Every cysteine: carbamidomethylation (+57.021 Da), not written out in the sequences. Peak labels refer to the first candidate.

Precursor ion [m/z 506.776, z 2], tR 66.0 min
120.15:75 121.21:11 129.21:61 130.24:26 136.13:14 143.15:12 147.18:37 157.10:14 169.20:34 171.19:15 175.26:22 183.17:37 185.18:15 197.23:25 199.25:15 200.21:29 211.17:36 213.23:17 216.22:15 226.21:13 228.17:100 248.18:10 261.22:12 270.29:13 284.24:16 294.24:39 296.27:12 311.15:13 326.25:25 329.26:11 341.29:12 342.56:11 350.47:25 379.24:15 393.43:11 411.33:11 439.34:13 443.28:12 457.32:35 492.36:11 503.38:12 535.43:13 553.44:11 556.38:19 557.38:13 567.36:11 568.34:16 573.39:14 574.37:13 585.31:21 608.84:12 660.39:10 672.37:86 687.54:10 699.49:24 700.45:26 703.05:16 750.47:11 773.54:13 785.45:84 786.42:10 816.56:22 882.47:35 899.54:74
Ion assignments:
y1: 147.18
y2: 294.24
y3: 457.32
y4: 585.31
y5: 672.37
y6: 785.45
y6^2+: 393.43
y7: 899.54
b2: 228.17
b3: 341.29
b5: 556.38
y1-H2O: 129.21
y4-NH3: 568.34
y7-NH3: 882.47
b2-NH3: 211.17
a2: 200.21
immonium F: 120.15
immonium Y: 136.13
y6 isotope: 786.42
Call: LNLSQYFK (high)
Molecular formula: C48H73N11O13; Explained intensity: 53%; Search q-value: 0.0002; Taxon: Salmonella phage; Order taken from the database: none

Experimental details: organism=Salmonella phage SPN3US. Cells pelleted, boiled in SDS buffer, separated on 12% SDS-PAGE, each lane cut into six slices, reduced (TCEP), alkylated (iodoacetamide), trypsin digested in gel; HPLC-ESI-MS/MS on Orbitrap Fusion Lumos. Sample details: material: cells; medium: M9CA medium with glucose. Protein cleavage by trypsin. The experiment used Orbitrap Fusion Lumos as its mass spectrometer. The fragment scans are low resolution (about ±0.5 m/z).